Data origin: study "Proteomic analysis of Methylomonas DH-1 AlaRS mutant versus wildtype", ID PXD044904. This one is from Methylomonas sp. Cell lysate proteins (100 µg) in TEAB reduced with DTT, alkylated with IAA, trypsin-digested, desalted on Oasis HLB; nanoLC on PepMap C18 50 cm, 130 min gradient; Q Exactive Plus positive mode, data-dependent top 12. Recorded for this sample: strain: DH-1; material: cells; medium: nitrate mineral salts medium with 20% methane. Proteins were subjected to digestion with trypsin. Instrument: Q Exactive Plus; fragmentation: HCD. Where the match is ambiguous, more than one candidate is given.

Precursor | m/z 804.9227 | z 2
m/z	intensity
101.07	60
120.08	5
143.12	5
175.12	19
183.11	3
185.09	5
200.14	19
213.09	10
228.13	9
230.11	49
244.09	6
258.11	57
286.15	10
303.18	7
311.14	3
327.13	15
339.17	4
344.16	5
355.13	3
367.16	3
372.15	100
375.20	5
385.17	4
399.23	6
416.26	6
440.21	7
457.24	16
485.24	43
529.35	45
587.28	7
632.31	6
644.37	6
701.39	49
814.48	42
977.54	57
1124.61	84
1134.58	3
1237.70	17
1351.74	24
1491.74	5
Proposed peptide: [Carbamidomethyl]-AENIFYIGDLIQR - 0.70
Annotated peaks:
- 101.07: a1
- 120.08: F immonium
- 175.12: y1
- 200.14: internal NI-CO
- 228.13: internal NI
- 230.11: a2
- 244.09: internal EN
- 258.11: b2
- 286.15: y2-NH3
- 303.18: y2
- 311.14: internal FY
- 344.16: a3
- 355.13: b3-NH3
- 372.15: b3
- 375.20: internal NIF
- 416.26: y3
- 457.24: a4
- 485.24: b4
- 529.35: y4
- 632.31: b5
- 644.37: y5
- 701.39: y6
- 814.48: y7
- 977.54: y8
- 1124.61: y9
- 1237.70: y10
- 1351.74: y11